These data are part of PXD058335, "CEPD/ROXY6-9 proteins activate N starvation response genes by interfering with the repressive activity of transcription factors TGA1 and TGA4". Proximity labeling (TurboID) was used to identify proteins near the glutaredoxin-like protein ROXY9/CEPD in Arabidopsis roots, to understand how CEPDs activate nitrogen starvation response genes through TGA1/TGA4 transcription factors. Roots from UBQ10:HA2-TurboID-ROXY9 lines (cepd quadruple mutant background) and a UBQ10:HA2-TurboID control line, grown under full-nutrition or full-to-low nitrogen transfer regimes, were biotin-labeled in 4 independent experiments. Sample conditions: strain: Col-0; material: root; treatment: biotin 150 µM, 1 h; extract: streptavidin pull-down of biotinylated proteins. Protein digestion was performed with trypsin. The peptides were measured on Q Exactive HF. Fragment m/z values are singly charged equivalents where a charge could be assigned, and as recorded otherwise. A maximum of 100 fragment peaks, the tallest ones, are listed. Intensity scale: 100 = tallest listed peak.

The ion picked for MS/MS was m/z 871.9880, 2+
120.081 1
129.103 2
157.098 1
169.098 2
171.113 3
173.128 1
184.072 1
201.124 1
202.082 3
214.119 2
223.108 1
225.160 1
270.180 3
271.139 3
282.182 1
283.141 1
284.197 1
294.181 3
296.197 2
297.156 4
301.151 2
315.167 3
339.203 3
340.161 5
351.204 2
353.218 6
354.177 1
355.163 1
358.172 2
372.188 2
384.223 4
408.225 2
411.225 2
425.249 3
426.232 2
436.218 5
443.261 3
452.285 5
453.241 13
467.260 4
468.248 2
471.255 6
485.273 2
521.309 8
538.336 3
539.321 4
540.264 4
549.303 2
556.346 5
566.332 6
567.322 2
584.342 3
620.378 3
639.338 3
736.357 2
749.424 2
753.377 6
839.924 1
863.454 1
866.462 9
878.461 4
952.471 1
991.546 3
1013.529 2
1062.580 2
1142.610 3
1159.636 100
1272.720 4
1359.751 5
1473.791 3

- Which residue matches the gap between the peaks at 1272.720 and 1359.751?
  Between the peaks lies a gap of 87.031, matching serine (S), for which the residue mass is 87.032.

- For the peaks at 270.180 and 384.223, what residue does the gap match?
  A difference of 114.043 is observed; it matches asparagine (N), residue mass 114.043.

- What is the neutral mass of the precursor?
  With 1.00728 as the proton mass, (m/z − 1.00728) × 2 = 1741.961 Da.

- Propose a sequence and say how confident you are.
  IGVNSIPAIEEVNIFK
Estimated confidence: secure

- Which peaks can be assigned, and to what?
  [(120.081, "imm F"), (129.103, "y1-18"), (157.098, "GV internal"), (169.098, "PA internal"), (171.113, "b2"), (173.128, "SI-28 internal"), (184.072, "NS-18 internal"), (201.124, "SI internal"), (202.082, "NS internal"), (214.119, "VN internal"), (270.180, "b3"), (271.139, "GVN internal"), (282.182, "IPA internal"), (283.141, "VNS-18 internal"), (294.181, "y2"), (297.156, "NSI-18 internal"), (301.151, "VNS internal"), (315.167, "NSI internal"), (358.172, "GVNS internal"), (384.223, "b4"), (411.225, "PAIE internal"), (443.261, "a5"), (453.241, "b5-18"), (471.255, "b5"), (521.309, "y4"), (540.264, "PAIEE internal"), (556.346, "a6"), (566.332, "b6-18"), (584.342, "b6"), (620.378, "y5"), (639.338, "PAIEEV internal"), (749.424, "y6"), (878.461, "y7"), (991.546, "y8"), (1062.580, "y9"), (1142.610, "y10-17"), (1159.636, "y10"), (1272.720, "y11"), (1359.751, "y12"), (1473.791, "y13")]

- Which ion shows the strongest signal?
  m/z 1159.636 = y10; the last 10 residues (PAIEEVNIFK), charge 1+.

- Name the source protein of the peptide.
  Basic transcription factor 3 (BTF3, Q9SMW7), residues 46 to 61; it is shared, with other genes numbering 3.

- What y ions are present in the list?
  y2, y4, y5, y6, y7, y8, y9, y10, y11, y12 and y13.